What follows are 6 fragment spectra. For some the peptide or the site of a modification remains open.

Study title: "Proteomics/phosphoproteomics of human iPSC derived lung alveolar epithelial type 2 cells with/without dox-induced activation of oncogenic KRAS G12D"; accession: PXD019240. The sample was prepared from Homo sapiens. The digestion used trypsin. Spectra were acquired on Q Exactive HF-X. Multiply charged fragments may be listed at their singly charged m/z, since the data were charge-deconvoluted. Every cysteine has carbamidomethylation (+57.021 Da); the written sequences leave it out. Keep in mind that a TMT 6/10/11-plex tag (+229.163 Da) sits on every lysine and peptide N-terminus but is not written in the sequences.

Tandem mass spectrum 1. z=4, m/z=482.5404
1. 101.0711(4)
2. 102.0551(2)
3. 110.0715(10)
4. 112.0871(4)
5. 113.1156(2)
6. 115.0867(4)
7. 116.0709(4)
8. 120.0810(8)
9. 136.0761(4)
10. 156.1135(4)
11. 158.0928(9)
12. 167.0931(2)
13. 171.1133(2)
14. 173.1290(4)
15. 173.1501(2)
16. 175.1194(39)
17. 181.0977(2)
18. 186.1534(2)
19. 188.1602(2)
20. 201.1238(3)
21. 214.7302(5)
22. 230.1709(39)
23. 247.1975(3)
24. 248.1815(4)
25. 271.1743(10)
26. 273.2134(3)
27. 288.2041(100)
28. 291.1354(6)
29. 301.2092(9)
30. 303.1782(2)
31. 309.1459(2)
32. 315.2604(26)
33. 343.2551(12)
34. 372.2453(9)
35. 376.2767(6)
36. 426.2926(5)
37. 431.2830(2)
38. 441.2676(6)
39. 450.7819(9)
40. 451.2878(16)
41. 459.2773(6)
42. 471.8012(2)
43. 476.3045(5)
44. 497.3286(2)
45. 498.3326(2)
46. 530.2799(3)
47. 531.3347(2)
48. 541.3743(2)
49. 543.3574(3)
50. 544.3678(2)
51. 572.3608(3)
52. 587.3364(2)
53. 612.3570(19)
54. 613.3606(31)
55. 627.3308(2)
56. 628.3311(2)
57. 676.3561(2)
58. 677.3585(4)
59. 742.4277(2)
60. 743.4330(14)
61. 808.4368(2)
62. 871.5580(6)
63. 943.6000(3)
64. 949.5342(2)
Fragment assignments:
175.1194: y1 +R
288.2041: y2 +L
871.5580: y5 +PEK
471.8012: y6^2 +A
301.2092: b1 +A
372.2453: b2 +A
459.2773: b3 +S
587.3364: b4 +Q
158.0928: y1-NH3
271.1743: y2-NH3
441.2676: b3-H2O
273.2134: a1
431.2830: a3
173.1290: int(SL-CO)
201.1238: int(SL)
101.0711: imm. Q
102.0551: imm. E
112.0871: imm. R-NH3
230.1709: cleaved tag
Top candidate: AASQPTSLAPEKLR
Est. probability: 99%
Other possibilities: none in contention
PTMs: only the fixed ones

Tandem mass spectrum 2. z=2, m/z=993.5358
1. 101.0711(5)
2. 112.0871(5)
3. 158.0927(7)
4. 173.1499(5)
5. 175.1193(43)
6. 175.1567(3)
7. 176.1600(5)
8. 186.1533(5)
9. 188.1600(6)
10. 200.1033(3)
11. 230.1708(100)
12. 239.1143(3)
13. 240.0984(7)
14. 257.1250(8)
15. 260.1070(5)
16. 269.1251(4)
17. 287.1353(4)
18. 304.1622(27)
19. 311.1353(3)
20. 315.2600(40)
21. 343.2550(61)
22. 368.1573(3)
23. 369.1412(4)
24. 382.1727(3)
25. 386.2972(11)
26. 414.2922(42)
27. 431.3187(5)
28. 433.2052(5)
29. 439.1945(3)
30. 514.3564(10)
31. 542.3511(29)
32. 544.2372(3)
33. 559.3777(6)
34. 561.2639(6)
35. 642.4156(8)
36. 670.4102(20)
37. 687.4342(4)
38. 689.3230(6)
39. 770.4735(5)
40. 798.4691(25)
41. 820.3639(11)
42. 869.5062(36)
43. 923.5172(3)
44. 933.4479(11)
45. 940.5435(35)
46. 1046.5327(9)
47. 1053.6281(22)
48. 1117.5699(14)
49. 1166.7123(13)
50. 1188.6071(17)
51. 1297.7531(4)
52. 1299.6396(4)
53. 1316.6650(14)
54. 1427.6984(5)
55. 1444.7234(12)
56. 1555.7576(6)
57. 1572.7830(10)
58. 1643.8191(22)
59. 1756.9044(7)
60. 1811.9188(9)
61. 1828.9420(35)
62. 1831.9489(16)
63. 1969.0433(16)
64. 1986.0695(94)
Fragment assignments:
175.1193: y1 +R
304.1622: y2 +E
433.2052: y3 +E
561.2639: y4 +Q
689.3230: y5 +Q
820.3639: y6 +M
933.4479: y7 +L
1046.5327: y8 +L
1117.5699: y9 +A
1188.6071: y10 +A
1316.6650: y11 +Q
1444.7234: y12 +Q
1572.7830: y13 +Q
1643.8191: y14 +A
343.2550: b1 +L
414.2922: b2 +A
542.3511: b3 +Q
670.4102: b4 +Q
798.4691: b5 +Q
869.5062: b6 +A
940.5435: b7 +A
1053.6281: b8 +L
1166.7123: b9 +L
1297.7531: b10 +M
158.0927: y1-NH3
287.1353: y2-NH3
544.2372: y4-NH3
1299.6396: y11-NH3
1427.6984: y12-NH3
1555.7576: y13-NH3
923.5172: b7-NH3
315.2600: a1
386.2972: a2
514.3564: a3
642.4156: a4
770.4735: a5
1986.0695: parent
200.1033: int(AQ)
257.1250: int(QQ)
260.1070: int(MQ)
101.0711: imm. Q
112.0871: imm. R-NH3
230.1708: cleaved tag
Top candidate: LAQQQAALLMQQEER
Est. probability: 99%
Other possibilities: none in contention
PTMs: only the fixed ones

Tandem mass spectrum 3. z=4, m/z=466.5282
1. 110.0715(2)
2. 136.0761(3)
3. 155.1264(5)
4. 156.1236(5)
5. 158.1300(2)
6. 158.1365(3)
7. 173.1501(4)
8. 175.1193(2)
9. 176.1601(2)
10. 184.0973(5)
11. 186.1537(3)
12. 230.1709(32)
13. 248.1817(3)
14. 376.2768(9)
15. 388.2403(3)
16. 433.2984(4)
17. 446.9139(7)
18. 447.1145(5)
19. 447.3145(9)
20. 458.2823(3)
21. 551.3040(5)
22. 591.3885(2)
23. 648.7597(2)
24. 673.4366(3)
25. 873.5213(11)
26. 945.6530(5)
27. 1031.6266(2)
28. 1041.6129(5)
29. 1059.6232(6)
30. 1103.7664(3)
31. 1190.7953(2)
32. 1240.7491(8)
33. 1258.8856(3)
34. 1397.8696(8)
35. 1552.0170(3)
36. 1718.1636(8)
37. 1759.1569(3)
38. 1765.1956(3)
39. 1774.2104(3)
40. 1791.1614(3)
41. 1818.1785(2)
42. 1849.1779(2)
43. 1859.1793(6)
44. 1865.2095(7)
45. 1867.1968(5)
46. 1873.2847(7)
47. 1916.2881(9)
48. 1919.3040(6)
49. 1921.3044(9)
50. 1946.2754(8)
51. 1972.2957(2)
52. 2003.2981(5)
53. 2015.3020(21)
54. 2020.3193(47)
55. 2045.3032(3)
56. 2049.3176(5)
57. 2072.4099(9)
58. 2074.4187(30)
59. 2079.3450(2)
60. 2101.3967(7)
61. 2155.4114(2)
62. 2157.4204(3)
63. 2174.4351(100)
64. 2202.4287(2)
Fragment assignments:
376.2768: y1 +K
433.2984: y2 +G
873.5213: b5
1059.6232: b7 +VS
1041.6129: b7-H2O
1031.6266: a7
230.1709: cleaved tag
Top candidate: GGGKDVSAQATGK
Est. probability: 90%
Other possibilities: none in contention
PTMs: only the fixed ones

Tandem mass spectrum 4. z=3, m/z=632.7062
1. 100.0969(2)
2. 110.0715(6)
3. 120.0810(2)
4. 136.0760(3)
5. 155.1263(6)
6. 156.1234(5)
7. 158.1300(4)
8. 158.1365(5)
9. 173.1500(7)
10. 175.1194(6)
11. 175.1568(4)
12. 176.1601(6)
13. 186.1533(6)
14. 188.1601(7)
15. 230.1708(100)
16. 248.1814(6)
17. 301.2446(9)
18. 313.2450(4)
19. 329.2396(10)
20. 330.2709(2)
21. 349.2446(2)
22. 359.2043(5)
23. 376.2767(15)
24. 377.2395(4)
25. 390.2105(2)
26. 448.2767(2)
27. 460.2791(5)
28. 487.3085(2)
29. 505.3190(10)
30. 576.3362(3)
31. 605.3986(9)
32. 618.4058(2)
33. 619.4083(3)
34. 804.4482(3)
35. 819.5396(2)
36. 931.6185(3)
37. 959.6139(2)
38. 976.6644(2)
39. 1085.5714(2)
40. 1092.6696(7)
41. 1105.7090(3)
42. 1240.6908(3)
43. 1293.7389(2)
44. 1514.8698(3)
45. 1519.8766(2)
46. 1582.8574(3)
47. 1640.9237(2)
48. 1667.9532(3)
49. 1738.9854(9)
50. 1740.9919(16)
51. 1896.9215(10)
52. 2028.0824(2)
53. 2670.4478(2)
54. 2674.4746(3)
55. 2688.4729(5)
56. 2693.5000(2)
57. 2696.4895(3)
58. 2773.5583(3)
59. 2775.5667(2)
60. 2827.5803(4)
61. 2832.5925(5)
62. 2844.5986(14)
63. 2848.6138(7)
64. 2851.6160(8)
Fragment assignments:
376.2767: y1 +K
505.3190: y2 +E
1092.6696: y5 +EKT
1519.8766: y9
377.2395: b1 +F
448.2767: b2 +A
576.3362: b3 +Q
804.4482: b5 +ID
487.3085: y2-H2O
349.2446: a1
120.0810: imm. F
230.1708: cleaved tag
Top candidate: FAQIDEKTEK
Est. probability: 90%
Other possibilities: none in contention
PTMs: only the fixed ones

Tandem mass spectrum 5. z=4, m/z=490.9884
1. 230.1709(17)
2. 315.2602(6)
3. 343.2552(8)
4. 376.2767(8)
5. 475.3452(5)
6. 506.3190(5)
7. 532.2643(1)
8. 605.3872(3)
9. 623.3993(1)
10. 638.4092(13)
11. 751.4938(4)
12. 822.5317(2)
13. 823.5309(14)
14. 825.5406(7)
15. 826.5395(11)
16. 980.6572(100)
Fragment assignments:
532.2643: y4
230.1709: cleaved tag
Top candidate: NIHESCMSQIGWNR
Est. probability: 60%
Other possibilities: none in contention

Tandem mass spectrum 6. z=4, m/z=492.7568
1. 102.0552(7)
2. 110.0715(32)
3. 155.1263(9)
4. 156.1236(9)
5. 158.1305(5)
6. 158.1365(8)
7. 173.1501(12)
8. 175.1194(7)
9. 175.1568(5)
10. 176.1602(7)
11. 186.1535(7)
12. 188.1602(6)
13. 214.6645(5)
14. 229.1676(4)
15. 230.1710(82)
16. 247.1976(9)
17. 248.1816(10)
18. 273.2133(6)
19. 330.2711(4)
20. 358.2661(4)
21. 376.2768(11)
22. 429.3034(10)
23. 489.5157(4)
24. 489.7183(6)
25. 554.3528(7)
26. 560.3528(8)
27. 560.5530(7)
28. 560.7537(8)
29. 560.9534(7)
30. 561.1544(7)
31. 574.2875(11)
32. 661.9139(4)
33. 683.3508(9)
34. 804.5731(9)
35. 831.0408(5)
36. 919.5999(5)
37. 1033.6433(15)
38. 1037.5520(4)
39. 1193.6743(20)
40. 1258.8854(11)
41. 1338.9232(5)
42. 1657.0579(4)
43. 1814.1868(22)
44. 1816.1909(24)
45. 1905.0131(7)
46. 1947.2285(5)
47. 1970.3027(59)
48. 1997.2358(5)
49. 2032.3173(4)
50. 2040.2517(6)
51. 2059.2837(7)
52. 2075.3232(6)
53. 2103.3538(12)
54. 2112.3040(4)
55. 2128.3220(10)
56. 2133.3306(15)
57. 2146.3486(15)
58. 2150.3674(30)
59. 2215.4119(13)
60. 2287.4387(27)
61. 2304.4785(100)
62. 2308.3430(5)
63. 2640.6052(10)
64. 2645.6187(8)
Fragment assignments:
376.2768: y1 +K
804.5731: y3 +KA
919.5999: y4 +D
1033.6433: y5 +N
1193.6743: y6 +C
358.2661: y1-H2O
429.3034: y2-H2O
574.2875: b3-CH4SO
110.0715: imm. H
230.1710: cleaved tag
Top candidate: CTM[+15.9949]HCNDKAK
Est. probability: 90%
Other possibilities: none in contention
PTMs: oxidation on M3